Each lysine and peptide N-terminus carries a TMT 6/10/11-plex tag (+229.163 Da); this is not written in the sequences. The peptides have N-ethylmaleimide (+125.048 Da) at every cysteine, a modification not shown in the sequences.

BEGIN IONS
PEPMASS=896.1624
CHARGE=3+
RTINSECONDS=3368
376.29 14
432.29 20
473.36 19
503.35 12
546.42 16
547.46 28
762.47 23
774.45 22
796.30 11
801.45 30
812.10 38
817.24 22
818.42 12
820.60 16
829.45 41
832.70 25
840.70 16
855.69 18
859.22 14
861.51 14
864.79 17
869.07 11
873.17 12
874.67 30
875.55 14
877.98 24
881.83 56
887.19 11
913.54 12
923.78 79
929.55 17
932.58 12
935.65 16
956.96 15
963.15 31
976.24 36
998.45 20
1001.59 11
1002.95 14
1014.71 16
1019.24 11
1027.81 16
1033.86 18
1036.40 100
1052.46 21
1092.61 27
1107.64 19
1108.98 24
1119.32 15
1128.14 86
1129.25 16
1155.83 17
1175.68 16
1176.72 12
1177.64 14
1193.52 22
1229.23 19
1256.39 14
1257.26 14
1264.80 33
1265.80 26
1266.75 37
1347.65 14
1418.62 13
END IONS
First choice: AMPSNSPVAALAATGKEEGLSAR, 99%
PTMs: only the fixed ones | Formula: C109[13C]8H198N30[15N]2O37S | Calculated monoisotopic mass: 2685.4525 Da | Precursor mass error: +4.8 ppm | Share of listed intensity explained: 28% | Source protein: Vesicle-associated membrane protein-associated protein B (Vapb, Q9QY76) | Protein positions: 201-223 | Taxon: Mus musculus | Precursor neutral mass: 2685.465 Da | Stretches of unproven order: P3-S4, N5-S6, V8-L11, A13-T14, G15-E18, G19-L20, S21-R23
Assignments: y19(2+) at 1036.40 | y21(2+) at 1128.14 | b18(2+) at 1092.61 | b6 at 817.24 | y22(2+) at 1193.52 | b2 at 432.29 | y17(2+) at 935.65 | y9 at 1175.68 | b20(2+) at 1177.64 | y11 at 1347.65 | y12 at 1418.62 | y5 at 503.35 | y9 M+1 at 1176.72 | b6 M+1 at 818.42 | b17-18(2+) at 1019.24 | y16(2+) at 887.19 | y22(3+) at 796.30

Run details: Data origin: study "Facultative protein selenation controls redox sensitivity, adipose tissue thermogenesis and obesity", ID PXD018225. Sample origin: Mus musculus. Proteins were digested with trypsin. MS2 spectra: CID, acquired on LTQ Orbitrap Velos. MS2 resolution: low (0.5 m/z tolerance).